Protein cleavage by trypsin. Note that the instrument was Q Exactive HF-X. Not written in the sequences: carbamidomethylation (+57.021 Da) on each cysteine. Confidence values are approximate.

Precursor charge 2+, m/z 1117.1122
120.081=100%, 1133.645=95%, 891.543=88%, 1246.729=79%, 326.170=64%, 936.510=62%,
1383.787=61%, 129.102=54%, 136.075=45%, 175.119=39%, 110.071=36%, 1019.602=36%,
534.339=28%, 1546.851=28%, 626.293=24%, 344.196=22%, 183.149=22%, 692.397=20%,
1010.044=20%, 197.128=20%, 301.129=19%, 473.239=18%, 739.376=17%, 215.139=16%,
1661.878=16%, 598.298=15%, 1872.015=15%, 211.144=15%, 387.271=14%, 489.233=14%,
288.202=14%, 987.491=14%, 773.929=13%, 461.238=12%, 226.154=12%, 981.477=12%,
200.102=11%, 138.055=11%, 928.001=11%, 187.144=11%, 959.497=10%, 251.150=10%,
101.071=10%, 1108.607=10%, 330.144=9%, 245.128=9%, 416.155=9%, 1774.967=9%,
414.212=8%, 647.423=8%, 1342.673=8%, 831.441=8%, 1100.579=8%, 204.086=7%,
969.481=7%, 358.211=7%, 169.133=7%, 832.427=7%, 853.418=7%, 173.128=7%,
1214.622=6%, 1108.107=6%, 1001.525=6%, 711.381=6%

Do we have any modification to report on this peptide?
No, nothing to report.

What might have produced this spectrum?
LTFPLDYHLNQPFIFVLR
Match confidence: 0.99
Other candidates: none

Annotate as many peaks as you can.
101.071 [imm Q], 110.071 [imm H], 120.081 [imm F], 136.075 [imm Y], 175.119 [y1], 183.149 [internal PL-CO], 187.144 [a2], 197.128 [b2-H2O], 211.144 [internal PL], 215.139 [b2], 245.128 [internal FP], 251.150 [internal HL], 288.202 [y2], 301.129 [internal YH], 326.170 [internal PLD], 344.196 [b3-H2O], 358.211 [internal FPL], 387.271 [y3], 414.212 [internal YHL], 416.155 [internal DYH], 473.239 [internal FPLD], 489.233 [internal PLDY], 534.339 [y4], 626.293 [internal PLDYH], 647.423 [y5], 692.397 [y11^2], 739.376 [internal PLDYHL], 773.929 [y12^2], 831.441 [y13^2], 832.427 [b7-H2O], 891.543 [y7], 928.001 [y15-NH3^2], 936.510 [y15^2], 959.497 [a8], 969.481 [b8-H2O], 987.491 [b8], 1001.525 [y16-NH3^2], 1010.044 [y16^2], 1019.602 [y8], 1100.579 [b9], 1108.107 [parent-H2O^2], 1108.607 [parent-NH3^2], 1133.645 [y9], 1214.622 [b10], 1246.729 [y10], 1342.673 [b11], 1383.787 [y11], 1546.851 [y12], 1661.878 [y13], 1774.967 [y14], 1872.015 [y15]

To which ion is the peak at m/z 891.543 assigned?
Peak m/z 891.543 -> y7: the last 7 residues (PFIFVLR), charge 1+.

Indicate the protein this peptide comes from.
Pigment epithelium-derived factor (SERPINF1, P36955, Homo sapiens), residues 382 to 399 (not unique: other genes encoding it, 1).

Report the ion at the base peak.
Ion: imm F. m/z: 120.081. Corresponds to the immonium ion of phenylalanine.